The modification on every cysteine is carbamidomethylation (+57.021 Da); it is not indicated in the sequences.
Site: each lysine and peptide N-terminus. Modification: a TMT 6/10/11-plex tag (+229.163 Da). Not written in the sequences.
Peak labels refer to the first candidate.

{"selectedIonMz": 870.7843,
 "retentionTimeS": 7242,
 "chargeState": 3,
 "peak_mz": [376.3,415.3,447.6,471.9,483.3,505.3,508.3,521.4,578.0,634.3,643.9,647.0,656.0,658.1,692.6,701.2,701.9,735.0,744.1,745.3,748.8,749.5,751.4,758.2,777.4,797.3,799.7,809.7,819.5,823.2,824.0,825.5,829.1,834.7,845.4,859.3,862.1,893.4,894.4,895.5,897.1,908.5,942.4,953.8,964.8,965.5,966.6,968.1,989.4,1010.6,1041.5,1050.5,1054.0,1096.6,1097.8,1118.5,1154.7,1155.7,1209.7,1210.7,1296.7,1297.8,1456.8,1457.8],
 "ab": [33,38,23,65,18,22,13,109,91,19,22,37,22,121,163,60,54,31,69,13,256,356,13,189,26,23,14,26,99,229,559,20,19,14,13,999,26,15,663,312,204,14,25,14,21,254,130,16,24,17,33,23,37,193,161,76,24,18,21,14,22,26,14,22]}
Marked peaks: 376.3 is y1+ +K; 505.3 is y2+ +E; 797.3 is y4+ +YE; 894.4 is y5+ +P; 965.5 is y6+ +A; 1096.6 is y7+ +M; 1209.7 is y8+ +I; 1296.7 is y9+ +S; 508.3 is b2+ +DY; 415.3 is b5++ +PSH; 942.4 is b6+ +I; 471.9 is b6++; 1041.5 is b7+ +V; 521.4 is b7++; 1154.7 is b8+ +I; 578.0 is b8++; 658.1 is b9++ +C; 701.2 is b10++ +S; 758.2 is b11++ +I; 823.2 is b12++ +M; 859.3 is b13++ +A; 748.8 is b11-H2O++; 692.6 is b10-H2O++ or b4+; 895.5 is y5+ M+1; 966.6 is y6+ M+1; 1155.7 is b8+ M+1; 1210.7 is y8+ M+1
Peptide candidates:
* DYPSHIVICSIMAPYEEK | 99%
Modifications: only the fixed ones | Monoisotopic mass: 2609.3275 Da | Precursor mass error: +1.4 ppm | Bond coverage: 13 of 17 | From protein: dihydropyrimidine dehydrogenase (NADP(+)) (PAPYR_7651, A0ABQ8UI72) | Location: 616-633 | Species: Paratrimastix pyriformis | Precursor neutral mass: 2609.331 Da

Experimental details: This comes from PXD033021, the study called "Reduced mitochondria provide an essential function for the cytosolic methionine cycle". The origin of the sample is Paratrimastix pyriformis. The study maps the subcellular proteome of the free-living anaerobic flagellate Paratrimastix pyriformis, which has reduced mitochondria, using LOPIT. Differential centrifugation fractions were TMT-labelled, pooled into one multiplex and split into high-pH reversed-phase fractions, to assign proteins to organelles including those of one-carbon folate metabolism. The proteins underwent trypsin digestion. MS2 spectra: CID, acquired on Orbitrap Fusion. Low-resolution MS/MS; allow 0.5 m/z on fragment masses.